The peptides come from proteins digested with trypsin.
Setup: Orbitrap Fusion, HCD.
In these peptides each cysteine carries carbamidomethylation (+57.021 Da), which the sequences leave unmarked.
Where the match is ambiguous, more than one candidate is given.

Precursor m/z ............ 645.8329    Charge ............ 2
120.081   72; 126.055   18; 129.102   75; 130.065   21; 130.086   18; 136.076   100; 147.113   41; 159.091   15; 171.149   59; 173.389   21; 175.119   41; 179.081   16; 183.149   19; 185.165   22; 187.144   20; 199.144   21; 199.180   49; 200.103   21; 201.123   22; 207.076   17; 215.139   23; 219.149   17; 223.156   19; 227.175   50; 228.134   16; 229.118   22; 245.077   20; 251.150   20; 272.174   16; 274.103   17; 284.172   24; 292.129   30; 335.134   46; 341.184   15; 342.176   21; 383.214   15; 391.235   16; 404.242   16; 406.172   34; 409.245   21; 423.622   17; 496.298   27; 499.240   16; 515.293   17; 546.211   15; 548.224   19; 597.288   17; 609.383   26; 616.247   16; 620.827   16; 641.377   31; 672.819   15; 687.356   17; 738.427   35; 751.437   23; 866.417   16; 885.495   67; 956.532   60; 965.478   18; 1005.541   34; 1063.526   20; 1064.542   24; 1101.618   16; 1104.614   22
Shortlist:
1. [Carbamyl]-YQAFELIHAR (prob. 90%)
Monoisotopic mass: 1289.6517 Da | Bonds covered: 8 of 9 | Measured neutral mass: 1289.651 Da | Order not fixed by the main ion series: H8-A9
Peak identities:
mz,ion
136.076,imm Y
120.081,imm F
885.495,y7
956.532,y8
335.134,b2
175.119,y1
738.427,y6
406.172,b3
496.298,y4
609.383,y5
207.076,b1
179.081,a1
383.214,y3